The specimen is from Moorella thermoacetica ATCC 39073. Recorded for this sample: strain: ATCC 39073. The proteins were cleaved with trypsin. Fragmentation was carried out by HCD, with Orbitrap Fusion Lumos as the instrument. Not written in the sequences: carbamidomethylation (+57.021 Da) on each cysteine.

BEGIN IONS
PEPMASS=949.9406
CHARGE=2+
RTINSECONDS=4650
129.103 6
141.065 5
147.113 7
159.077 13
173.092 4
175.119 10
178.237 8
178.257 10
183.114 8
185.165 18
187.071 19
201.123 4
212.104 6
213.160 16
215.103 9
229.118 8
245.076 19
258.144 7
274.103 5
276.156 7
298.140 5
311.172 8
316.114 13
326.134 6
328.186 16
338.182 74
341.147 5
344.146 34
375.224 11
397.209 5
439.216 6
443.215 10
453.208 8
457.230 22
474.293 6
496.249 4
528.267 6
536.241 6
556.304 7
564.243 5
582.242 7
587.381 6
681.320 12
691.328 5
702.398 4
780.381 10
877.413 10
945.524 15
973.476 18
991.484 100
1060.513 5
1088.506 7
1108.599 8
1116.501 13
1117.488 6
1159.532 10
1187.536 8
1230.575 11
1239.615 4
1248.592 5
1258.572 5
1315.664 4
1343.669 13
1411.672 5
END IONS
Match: GEEATGDMYGSVDLVVEK - firm
PTMs: none
Calculated monoisotopic mass: 1897.8615 Da
Precursor error: +2.7 ppm
Share of listed intensity explained: 17%
Bond coverage: 11 of 17
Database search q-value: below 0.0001
Marked peaks:
129.10  y1-H2O
147.11  y1
159.08  a2
187.07  b2
258.14  y2-H2O
276.16  y2
316.11  b3
375.22  y3
474.29  y4
587.38  y5
702.40  y6
945.52  y9
1108.60  y10
1411.67  y13